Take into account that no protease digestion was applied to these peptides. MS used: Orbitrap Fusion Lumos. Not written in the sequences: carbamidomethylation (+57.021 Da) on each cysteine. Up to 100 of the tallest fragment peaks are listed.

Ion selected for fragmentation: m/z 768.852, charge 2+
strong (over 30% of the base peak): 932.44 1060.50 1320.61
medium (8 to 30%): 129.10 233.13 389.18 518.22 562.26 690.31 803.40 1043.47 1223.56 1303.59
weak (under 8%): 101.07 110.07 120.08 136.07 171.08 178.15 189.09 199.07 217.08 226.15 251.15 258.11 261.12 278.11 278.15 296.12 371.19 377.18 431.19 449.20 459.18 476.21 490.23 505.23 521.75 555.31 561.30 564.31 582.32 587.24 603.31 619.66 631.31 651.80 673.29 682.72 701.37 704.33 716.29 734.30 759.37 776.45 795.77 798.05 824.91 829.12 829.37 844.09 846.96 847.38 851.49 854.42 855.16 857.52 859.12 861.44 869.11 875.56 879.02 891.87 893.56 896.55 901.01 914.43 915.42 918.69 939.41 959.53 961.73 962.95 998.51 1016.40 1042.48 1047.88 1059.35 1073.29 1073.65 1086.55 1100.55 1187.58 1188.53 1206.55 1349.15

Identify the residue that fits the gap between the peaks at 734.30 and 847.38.
Delta = 113.08; match: leucine or isoleucine (L/I) (residue mass 113.08).

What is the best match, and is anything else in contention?
  ESPYQELQGQRSD	0.99

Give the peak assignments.
y3 at 377.18, y4 at 505.23, y5 at 562.26, y6 at 690.31, y7 at 803.40, y8 at 932.44, y9 at 1060.50, y10 at 1223.56, y11 at 1320.61, y12^2 at 704.33, b2 at 217.08, b6 at 734.30, b7 at 847.38, y6-NH3 at 673.29, y8-H2O at 914.43, y8-NH3 at 915.42, y9-H2O at 1042.48, y9-NH3 at 1043.47, y9-H2O^2 at 521.75, y11-NH3 at 1303.59, y11-H2O^2 at 651.80, b2-H2O at 199.07, b3-H2O at 296.12, b4-H2O at 459.18, b5-H2O at 587.24, b6-H2O at 716.29, b7-H2O at 829.37, a2 at 189.09, PY-CO internal at 233.13, QE internal at 258.11, PY internal at 261.12, QEL internal at 371.19, PYQ internal at 389.18, SPYQ internal at 476.21, PYQE internal at 518.22, PYQEL internal at 631.31, PYQELQ internal at 759.37, imm. Q at 101.07, imm. Y at 136.07

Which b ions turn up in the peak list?
b2, b6 and b7.